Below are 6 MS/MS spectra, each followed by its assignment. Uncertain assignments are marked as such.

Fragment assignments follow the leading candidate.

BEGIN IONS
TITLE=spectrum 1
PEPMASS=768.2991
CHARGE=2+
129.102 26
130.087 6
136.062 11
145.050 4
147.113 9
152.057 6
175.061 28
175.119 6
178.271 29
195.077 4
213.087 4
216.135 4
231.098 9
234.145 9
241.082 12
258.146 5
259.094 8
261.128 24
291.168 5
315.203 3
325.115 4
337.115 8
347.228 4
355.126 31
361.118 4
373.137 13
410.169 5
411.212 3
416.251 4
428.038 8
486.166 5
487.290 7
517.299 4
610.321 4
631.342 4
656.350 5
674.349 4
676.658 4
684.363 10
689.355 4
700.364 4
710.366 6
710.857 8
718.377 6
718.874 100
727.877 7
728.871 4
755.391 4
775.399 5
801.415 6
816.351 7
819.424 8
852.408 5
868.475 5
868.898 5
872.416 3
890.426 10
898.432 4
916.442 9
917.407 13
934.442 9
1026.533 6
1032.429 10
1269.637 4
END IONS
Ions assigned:
b3-H2O: 355.126
y1-H2O: 129.102
y8: 917.407
b3: 373.137
b2-H2O: 241.082
y9: 1032.429
a2: 231.098
y1: 147.113
y9-H3PO4: 934.442
y2: 234.145
b2: 259.094
y8-H3PO4: 819.424
y7: 816.351
y7-H3PO4: 718.377
y1-NH3: 130.087
b4-H2O: 486.166
y4-H3PO4: 416.251
y5-H3PO4: 517.299
y6-H3PO4: 631.342
y2-H2O: 216.135
y3: 347.228
internal NMD: 361.118
Peptide call: EENMDTSNTS[Phospho]ISK
Confidence in the match: 0.90
Other possibilities: EENMDTSNT[Phospho]SISK (prob. 0.10)
Mass error: -1.4 ppm

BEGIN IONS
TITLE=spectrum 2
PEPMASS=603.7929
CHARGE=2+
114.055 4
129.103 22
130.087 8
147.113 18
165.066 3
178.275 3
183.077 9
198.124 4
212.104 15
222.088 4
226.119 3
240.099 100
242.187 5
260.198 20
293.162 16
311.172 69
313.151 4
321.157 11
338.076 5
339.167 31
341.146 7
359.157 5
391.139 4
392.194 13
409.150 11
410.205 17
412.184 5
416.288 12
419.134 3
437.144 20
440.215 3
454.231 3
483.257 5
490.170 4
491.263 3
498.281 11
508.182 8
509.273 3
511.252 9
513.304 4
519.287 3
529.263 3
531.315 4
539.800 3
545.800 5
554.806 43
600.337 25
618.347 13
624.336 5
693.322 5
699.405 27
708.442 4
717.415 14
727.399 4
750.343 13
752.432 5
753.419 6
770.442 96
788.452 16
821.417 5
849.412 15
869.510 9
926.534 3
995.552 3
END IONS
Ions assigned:
b3-H3PO4: 311.172
parent-H3PO4²⁺: 554.806
y5: 600.337
y1-H2O: 129.103
y2: 260.198
y1: 147.113
internal TPPN: 410.205
b8-H3PO4: 849.412
y9-H3PO4²⁺: 498.281
b3: 409.150
y1-NH3: 130.087
internal PNE: 341.146
y2-H2O: 242.187
b3-H2O: 391.139
y9-H3PO4: 995.552
b5-H3PO4: 509.273
internal PNEL: 454.231
Peptide call: IQS[Phospho]TPPNELK
Confidence in the match: 0.95
Mass error: +1.6 ppm

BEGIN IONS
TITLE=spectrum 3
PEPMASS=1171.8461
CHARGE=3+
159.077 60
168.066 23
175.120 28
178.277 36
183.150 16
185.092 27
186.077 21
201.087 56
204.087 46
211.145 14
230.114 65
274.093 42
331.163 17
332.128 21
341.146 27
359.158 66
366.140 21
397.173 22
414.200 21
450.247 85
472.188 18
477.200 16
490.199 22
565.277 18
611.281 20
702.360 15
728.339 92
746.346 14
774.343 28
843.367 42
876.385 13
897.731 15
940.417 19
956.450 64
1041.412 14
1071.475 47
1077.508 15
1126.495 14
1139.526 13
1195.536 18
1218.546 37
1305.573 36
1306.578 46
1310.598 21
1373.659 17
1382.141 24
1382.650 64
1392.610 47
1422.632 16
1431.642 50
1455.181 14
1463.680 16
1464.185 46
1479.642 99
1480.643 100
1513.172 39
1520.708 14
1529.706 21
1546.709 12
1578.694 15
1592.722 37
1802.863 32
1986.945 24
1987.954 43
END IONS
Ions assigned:
y12 iso1: 1480.643
y12: 1479.642
y5: 728.339
y3: 450.247
b4: 359.158
b3: 230.114
y25-H3PO4²⁺ iso1: 1382.650
y7: 956.450
b2: 159.077
internal AE: 201.087
y8: 1071.475
y11: 1392.610
y26-H3PO4²⁺ iso1: 1464.185
y10 iso1: 1306.578
y17 iso1: 1987.954
y6: 843.367
y9: 1218.546
y13: 1592.722
y10: 1305.573
y15: 1802.863
y1: 175.120
b4-H2O: 341.146
internal PS: 185.092
y25-H3PO4²⁺: 1382.141
y17: 1986.945
b5: 490.199
internal AEM: 332.128
y4: 565.277
b5-H2O: 472.188
a4: 331.163
internal PL-CO: 183.150
y26-H3PO4²⁺: 1463.680
y25-NH3²⁺: 1422.632
internal PL: 211.145
Peptide call: SAAEMYGSVTEHPS[Phospho]PSPLLSSSFDLDYDFQR
Confidence in the match: 0.60
Other possibilities: SAAEMYGSVTEHPSPS[Phospho]PLLSSSFDLDYDFQR (prob. 0.25); SAAEMYGS[Phospho]VTEHPSPSPLLSSSFDLDYDFQR (prob. 0.10)

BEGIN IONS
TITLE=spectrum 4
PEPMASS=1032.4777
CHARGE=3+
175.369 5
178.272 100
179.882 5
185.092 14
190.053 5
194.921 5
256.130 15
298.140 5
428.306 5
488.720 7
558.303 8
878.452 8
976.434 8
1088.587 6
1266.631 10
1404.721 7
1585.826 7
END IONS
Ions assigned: -
Peptide call: not identified

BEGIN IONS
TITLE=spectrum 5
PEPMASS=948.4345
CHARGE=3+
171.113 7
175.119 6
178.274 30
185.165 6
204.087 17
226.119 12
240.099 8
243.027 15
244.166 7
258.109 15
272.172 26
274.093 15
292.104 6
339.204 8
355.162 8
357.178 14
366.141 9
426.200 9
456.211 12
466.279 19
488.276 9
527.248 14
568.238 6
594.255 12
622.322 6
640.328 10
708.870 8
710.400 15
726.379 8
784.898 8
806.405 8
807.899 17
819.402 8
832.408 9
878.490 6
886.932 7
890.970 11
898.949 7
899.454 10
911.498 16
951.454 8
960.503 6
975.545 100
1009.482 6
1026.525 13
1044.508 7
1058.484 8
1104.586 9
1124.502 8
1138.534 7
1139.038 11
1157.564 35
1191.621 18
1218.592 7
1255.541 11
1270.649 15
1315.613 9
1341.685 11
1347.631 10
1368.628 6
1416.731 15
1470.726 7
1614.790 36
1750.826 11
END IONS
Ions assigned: -
Peptide call: unassigned

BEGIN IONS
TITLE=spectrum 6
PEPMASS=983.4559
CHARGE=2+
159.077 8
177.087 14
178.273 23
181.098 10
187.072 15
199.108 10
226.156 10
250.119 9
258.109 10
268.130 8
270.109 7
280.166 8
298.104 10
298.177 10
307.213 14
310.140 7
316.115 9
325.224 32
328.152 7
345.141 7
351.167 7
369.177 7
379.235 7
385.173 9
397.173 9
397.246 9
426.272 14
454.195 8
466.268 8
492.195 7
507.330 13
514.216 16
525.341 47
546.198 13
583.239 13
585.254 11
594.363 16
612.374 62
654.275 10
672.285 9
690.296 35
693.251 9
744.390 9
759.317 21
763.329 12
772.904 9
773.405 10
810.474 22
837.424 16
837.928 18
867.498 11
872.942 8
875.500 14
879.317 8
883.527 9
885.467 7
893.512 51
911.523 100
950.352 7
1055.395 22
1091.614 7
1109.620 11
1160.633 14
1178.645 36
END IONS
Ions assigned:
b9: 911.523
b6: 612.374
b9-H2O: 893.512
b5: 525.341
b12-H3PO4: 1178.645
y7: 690.296
b3: 325.224
b8: 810.474
y10: 1055.395
y8-H3PO4: 759.317
internal PTEGE: 514.216
b6-H2O: 594.363
internal EG: 187.072
y2: 177.087
b4: 426.272
b3-H2O: 307.213
b5-H2O: 507.330
b11: 1109.620
internal PTEGEA: 585.254
internal PT: 199.108
internal PVT: 298.177
b2: 226.156
internal GEA: 258.109
internal EGE-H2O: 298.104
internal PT-H2O: 181.098
y7-H2O: 672.285
internal EGE: 316.115
internal PTEG: 385.173
internal PTS[Phospho]PTE: 693.251
a9: 883.527
internal PVTV: 397.246
internal PVT-H2O: 280.166
y2-H2O: 159.077
internal PTE: 328.152
internal PTE-H2O: 310.140
y4-H2O: 345.141
y5: 492.195
b11-H2O: 1091.614
Peptide call: KPVTVSPTTPTS[Phospho]PTEGEAS
Confidence in the match: 0.95
Mass error: -0.4 ppm

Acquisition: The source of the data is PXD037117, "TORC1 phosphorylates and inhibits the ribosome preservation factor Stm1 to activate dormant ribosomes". Organisms in this study: Saccharomyces cerevisiae and Homo sapiens. The instrument was Orbitrap Fusion Lumos.